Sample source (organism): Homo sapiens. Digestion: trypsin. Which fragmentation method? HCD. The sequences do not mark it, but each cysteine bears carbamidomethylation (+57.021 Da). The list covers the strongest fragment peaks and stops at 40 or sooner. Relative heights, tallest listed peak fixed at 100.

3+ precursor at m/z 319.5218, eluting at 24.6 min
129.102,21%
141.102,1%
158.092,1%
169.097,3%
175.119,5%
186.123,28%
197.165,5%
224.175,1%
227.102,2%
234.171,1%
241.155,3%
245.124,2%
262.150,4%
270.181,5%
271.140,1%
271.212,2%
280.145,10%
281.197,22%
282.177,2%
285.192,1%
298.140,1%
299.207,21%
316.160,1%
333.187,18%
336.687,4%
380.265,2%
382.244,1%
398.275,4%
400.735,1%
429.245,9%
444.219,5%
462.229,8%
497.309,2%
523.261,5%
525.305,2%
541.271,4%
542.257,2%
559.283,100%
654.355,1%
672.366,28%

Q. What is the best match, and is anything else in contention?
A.
#1 VGKLPEASR (very high, 99%)

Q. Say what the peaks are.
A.
175.119 y1
262.150 y2
333.187 y3
462.229 y4
559.283 y5
280.145 y5++
672.366 y6
336.687 y6++
400.735 y7++
429.245 y8++
285.192 b3
398.275 b4
158.092 y1-NH3
245.124 y2-NH3
316.160 y3-NH3
444.219 y4-H2O
541.271 y5-H2O
542.257 y5-NH3
271.140 y5-H2O++
654.355 y6-H2O
380.265 b4-H2O
129.102 a2
186.123 GK internal
227.102 PE internal
298.140 PEA internal
299.207 GKL internal

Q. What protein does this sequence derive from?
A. Gamma-aminobutyric acid receptor subunit epsilon (GABRE, P78334), residues 65 to 73.

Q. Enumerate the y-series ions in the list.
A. y1, y2, y3, y4, y5, y6, y7 and y8.